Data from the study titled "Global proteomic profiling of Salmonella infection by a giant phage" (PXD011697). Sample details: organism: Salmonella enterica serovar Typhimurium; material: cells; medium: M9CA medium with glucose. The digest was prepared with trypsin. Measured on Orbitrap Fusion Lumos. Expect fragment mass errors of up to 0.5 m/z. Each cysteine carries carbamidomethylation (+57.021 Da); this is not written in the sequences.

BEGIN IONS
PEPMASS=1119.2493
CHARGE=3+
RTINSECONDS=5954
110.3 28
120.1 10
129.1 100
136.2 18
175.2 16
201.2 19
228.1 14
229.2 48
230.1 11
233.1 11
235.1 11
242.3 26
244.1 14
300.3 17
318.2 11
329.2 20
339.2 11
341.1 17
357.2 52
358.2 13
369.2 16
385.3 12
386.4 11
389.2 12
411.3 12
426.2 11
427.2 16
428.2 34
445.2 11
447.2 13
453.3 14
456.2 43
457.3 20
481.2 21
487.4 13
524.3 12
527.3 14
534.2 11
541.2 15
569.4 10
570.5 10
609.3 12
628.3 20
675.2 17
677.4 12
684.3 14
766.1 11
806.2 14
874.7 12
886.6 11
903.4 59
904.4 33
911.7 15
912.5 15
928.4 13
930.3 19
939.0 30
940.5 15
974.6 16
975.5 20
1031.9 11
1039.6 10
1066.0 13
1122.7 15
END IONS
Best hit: VEAGVIKDQLNQALKPYGYFFAPELSTSNR
Confidence: 99%
PTMs: none
Mass error: +0.4 ppm
Share of listed intensity explained: 40%
Cleavages seen: 12 of 29
Precursor neutral mass: 3354.726 Da
Peak identities: 903.4 [y8] | 357.2 [b4] | 229.2 [b2] | 456.2 [b5] | 428.2 [a5] | 904.4 [y8 isotope] | 939.0 [y16++] | 201.2 [a2] | 136.2 [immonium Y] | 300.3 [b3] | 175.2 [y1] | 974.6 [y9] | 940.5 [b9] | 527.3 [b10++] | 806.2 [y21+++ or y7] | 358.2 [b4 isotope] | 677.4 [y6] | 339.2 [b4-H2O or y6++] | 120.1 [immonium F] | 569.4 [b6]